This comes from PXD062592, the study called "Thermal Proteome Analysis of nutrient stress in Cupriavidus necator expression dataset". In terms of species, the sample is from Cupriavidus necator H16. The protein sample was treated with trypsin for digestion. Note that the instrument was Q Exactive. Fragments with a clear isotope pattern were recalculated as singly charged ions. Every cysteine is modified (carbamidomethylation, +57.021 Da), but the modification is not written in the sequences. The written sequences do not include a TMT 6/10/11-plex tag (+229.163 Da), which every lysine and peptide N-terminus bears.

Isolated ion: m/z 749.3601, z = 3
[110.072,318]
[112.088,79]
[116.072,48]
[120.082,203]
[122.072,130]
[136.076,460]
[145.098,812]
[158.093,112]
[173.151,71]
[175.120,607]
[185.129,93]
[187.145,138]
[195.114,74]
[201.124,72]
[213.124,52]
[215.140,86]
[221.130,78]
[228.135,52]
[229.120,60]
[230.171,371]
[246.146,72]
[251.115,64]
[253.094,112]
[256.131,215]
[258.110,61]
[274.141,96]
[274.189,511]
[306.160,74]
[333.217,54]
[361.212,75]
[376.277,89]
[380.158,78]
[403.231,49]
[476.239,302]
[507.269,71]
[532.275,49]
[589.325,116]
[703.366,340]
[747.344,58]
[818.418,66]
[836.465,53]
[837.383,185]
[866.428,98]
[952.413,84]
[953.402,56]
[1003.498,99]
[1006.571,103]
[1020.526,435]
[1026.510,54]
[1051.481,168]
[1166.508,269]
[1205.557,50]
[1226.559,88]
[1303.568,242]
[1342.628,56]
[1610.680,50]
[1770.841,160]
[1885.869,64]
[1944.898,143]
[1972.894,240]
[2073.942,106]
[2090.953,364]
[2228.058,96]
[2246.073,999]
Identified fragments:
175.120: y_1 +R
274.189: y_2 +V
403.231: y_3 +E
532.275: y_4 +E
1020.526: y_8
1770.841: y_15
1885.869: y_16 +D
361.212: b_1 +M
476.239: b_2 +D
589.325: b_3 +L
703.366: b_4 +N
866.428: b_5 +Y
1226.559: b_9
1972.894: b_15
158.093: y_1-NH3
818.418: y_6-NH3
1003.498: y_8-NH3
1205.557: y_10-NH3
333.217: a_1
1944.898: a_15
2246.073: prec
112.088: immonium R-NH3
120.082: immonium F
136.076: immonium Y
230.171: intact tag
Sequence: MDLNYSASDNAFREEVR [almost certain, 99%]
Mods: only the fixed ones
Molecular formula: C92[13C]4H149N26[15N]O33S
Calculated mass: 2245.0636 Da
From protein: Acyl-CoA dehydrogenase (H16_A1067, Q0KCR3)
Residues: 1-17
Precursor neutral mass: 2245.058 Da